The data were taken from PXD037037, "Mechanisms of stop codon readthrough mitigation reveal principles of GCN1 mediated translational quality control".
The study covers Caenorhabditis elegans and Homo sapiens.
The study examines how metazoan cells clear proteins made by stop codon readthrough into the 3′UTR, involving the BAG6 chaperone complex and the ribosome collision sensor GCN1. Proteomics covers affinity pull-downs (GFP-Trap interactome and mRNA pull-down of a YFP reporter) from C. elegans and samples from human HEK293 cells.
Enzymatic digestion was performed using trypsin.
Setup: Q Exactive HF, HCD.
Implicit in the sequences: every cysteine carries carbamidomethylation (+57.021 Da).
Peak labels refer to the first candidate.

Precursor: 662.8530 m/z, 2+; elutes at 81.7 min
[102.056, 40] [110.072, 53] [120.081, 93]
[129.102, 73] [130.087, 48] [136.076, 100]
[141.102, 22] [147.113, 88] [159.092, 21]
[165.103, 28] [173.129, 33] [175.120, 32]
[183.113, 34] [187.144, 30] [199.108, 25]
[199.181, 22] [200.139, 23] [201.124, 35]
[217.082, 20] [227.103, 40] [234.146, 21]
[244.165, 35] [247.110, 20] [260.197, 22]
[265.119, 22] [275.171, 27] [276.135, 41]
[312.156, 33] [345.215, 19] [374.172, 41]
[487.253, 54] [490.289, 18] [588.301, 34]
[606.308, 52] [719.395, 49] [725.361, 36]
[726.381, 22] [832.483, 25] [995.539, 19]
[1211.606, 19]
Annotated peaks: y_1 +K at 147.113, y_3 +GA at 275.171, y_6 +TPD at 588.301, y_7 +H at 725.361, y_11 at 1211.606, y_11^2+ at 606.308, b_4 at 487.253, y_1-18 at 129.102, y_1-17 at 130.087, y_2-18 at 200.139, y_2-17 at 201.124, b_6-18 at 719.395, int. PEF at 374.172, Imm-E at 102.056, Imm-H at 110.072, Imm-F at 120.081
Rank 1: IPEFIHTPDGAK
Assignment confidence: 90%
Runners-up: LSEYITQTEIK - 5%
Modified residues: none | Calculated mass: 1323.6823 Da | Error: +6.9 ppm | Matched intensity: 52% | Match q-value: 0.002 | Order not fixed by the main ion series: P2-F4, T7-D9, G10-A11